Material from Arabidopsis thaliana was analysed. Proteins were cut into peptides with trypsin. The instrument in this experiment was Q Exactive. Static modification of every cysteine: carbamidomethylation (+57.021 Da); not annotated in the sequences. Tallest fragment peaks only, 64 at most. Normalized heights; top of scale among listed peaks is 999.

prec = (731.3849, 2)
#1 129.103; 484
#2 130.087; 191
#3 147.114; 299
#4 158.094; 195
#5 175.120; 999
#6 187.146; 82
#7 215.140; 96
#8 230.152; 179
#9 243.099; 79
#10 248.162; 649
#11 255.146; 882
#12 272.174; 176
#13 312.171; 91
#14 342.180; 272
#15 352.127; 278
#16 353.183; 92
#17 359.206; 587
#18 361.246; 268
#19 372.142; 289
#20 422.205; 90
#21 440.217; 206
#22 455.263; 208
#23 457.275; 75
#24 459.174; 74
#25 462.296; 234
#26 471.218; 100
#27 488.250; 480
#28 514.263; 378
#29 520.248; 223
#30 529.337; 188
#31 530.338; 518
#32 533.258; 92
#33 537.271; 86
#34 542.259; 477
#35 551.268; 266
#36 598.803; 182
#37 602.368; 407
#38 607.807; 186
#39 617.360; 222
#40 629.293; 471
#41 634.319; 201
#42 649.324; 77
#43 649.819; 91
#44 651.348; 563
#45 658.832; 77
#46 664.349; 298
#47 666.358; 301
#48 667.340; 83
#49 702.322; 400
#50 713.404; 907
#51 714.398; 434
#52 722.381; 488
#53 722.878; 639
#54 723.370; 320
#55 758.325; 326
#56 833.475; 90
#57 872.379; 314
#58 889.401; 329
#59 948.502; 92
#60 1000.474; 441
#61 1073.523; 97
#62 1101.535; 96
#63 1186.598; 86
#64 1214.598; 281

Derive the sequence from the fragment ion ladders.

The precursor m/z of 731.3849 at charge 2+ translates to a neutral mass of 1460.755 Da.

From a start of water plus a proton (19.018), the y ions read from the C-terminal end:
y1 147.114: +128.096 = K
y2 248.162: +101.048 = T
y3 361.246: +113.084 = L/I
y4 462.296: +101.050 = T
y ion 833.475: +371.179 = unidentified residues
y ion 948.502: +115.027 = D
The last y ion falls 513.26 short of MH+, which corresponds to unidentified residues

b fragments, read from the N-terminus, starting with one proton (1.007):
b ion 514.263: +513.256 = unidentified residues
b ion 629.293: +115.030 = D
b ion 758.325: +129.032 = E
b ion 872.379: +114.054 = N
b ion 1000.474: +128.095 = K
b ion 1101.535: +101.061 = T
How far from the last b ion to MH+ minus water? 342.22 = unidentified residues

Putting the steps together: [513.256 Da]DENKTLTK. This is not a full sequence. L stands for leucine or isoleucine, which have the same mass.

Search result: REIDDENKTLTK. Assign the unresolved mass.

Gap 513.256 -> REID (513.255)
Peptide mass: 1460.747 Da (calculated).

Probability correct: 99%
Fragment assignments: 147.114 = y1, 248.162 = y2, 361.246 = y3, 462.296 = y4, 833.475 = y7, 948.502 = y8, 514.263 = b4, 629.293 = b5, 758.325 = b6, 872.379 = b7, 1000.474 = b8, 1101.535 = b9, 551.268 = b9++, 1214.598 = b10, 607.807 = b10++, 129.103 = y1-H2O, 130.087 = y1-NH3, 230.152 = y2-H2O, 542.259 = b9-H2O++, 598.803 = b10-H2O++, 649.324 = b11-H2O++, 649.819 = b11-NH3++, 1073.523 = a9, 722.381 = precursor-H2O++, 722.878 = precursor-NH3++